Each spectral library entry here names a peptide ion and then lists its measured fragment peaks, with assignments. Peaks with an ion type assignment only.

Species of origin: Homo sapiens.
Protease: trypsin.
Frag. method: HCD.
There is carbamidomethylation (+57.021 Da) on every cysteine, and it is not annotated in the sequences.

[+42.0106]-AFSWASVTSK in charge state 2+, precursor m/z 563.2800
120.08/15 = imm(F) | 129.10/18 = y1-H2O | 130.09/5 = y1-NH3 | 147.11/4 = y1
159.09/31 = imm(W) | 233.13/100 = a2 | 261.12/30 = b2 | 330.14/4 = b3-H2O
335.19/20 = y3 | 345.15/4 = internal SWA | 348.16/8 = b3 | 516.22/6 = b4-H2O
521.29/25 = y5 | 592.33/71 = y6 | 778.41/35 = y7 | 865.44/69 = y8
Estimated probability: 99%